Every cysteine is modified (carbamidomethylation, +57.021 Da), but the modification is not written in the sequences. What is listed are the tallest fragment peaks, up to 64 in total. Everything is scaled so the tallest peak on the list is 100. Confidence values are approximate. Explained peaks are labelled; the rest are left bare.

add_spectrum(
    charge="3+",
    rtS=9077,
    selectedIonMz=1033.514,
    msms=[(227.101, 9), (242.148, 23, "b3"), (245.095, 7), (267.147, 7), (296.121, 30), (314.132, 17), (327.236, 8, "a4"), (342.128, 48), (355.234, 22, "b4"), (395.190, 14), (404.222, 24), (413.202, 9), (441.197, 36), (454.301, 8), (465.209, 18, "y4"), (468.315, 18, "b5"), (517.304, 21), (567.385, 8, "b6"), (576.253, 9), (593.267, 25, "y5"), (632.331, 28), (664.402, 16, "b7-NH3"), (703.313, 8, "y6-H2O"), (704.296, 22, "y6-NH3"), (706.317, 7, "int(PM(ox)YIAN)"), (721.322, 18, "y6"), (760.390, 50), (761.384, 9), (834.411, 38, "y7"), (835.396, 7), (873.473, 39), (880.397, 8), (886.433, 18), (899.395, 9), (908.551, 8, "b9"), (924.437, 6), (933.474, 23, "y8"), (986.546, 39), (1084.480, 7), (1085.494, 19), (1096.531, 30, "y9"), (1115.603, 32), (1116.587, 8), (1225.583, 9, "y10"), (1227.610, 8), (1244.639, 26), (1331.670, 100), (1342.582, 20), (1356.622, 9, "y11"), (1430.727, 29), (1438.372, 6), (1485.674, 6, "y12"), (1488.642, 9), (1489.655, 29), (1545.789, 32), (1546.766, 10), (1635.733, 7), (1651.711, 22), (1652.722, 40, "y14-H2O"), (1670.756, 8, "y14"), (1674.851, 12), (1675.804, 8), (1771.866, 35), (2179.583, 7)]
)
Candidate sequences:
#1 AGIILVNINPM(ox)YIANEMEYVLQQTGCK, probability 98%
Formula: C136H220N34O42S3
Share of listed intensity explained: 29%
Bond coverage: 15 of 26
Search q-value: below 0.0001
Observed mass: 3097.520 Da

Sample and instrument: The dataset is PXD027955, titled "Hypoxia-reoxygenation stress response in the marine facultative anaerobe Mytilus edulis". The sample derives from Mytilus edulis. Sample conditions: material: digestive gland mitochondria; extract: phosphoprotein enrichment; treatment: normoxic control. The protease here was trypsin. For these measurements the instrument was Q Exactive.